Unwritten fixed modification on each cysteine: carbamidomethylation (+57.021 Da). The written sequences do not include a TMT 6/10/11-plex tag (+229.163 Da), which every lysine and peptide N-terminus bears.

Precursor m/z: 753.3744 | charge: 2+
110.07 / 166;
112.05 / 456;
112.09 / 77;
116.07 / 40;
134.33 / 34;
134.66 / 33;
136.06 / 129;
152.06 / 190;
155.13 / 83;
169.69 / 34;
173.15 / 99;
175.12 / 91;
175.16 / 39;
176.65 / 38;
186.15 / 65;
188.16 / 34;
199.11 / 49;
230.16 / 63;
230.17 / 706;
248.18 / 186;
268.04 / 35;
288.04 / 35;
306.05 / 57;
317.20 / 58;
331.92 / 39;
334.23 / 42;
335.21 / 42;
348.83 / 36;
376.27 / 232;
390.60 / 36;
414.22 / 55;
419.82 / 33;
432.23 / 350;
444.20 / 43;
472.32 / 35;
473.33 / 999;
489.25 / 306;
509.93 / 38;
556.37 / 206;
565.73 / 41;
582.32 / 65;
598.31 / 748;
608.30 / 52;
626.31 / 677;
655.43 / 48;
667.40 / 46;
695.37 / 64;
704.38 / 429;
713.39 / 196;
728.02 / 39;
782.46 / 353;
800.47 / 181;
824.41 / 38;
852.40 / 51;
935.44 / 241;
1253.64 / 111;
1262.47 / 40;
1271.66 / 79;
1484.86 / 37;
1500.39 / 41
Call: SDGHPET[Phospho]PK
How sure: 0.99
Mass error: +0.9 ppm; Share of listed intensity explained: 64%; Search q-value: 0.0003; From protein: Nipped-B-like protein (NIPBL, Q6KC79); Position in protein: 718-726; Protein's organism: Homo sapiens; Stretches of unproven order: P5-E6
Labelled peaks: 473.33 [y2], 598.31 [a4], 230.17 [cleaved tag], 626.31 [b4], 704.38 [prec-98^2], 782.46 [y5-98], 432.23 [b2], 489.25 [b3], 935.44 [b7-98], 376.27 [y1], 556.37 [y3-98], 110.07 [immonium H], 317.20 [b1], 414.22 [b2-18], 608.30 [b4-18], 852.40 [b6], 824.41 [a6]

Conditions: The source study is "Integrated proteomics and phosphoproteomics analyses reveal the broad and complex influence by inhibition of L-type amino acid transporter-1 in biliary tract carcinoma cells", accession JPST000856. Organism: Homo sapiens. The sample: strain: HuCCT1; material: biliary tract cancer cells; extract: IMAC phosphopeptide enrichment. Cleavage enzyme: trypsin. The measurements were made on Q Exactive.